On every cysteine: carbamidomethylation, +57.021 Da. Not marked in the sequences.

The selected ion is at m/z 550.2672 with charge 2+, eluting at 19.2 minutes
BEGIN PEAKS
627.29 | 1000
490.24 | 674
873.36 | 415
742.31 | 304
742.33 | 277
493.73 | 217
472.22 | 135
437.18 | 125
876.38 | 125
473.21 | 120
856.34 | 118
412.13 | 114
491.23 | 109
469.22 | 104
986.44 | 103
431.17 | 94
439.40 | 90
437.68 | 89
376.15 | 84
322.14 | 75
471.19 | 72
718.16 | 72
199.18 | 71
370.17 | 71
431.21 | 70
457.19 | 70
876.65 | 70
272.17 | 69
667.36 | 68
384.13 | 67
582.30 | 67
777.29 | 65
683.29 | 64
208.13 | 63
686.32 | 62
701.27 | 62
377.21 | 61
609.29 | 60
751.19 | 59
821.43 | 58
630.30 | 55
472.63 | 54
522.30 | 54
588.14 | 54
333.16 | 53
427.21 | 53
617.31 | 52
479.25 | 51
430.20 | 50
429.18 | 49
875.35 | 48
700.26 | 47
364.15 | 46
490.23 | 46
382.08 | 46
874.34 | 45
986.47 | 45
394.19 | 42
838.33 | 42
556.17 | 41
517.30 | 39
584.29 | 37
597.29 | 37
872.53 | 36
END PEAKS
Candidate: LIMDHPSMR (prob. 99%)
Chemical formula: C46H78N14O13S2
Share of listed intensity explained: 47%
Bond coverage: 5 of 8
Peptide ends: one end was not made by the enzyme
Ion assignments: 199.18 a2; 437.18 y7²⁺; 473.21 y4-NH3; 490.24 y4; 493.73 y8²⁺; 609.29 y5-H2O; 627.29 y5; 742.33 y6; 856.34 y7-NH3; 873.36 y7; 986.44 y8

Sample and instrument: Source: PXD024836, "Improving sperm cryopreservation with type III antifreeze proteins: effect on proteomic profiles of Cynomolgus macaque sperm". Sample conditions: organism: Macaca fascicularis; material: sperm. The sample was digested using trypsin. Run on timsTOF Pro.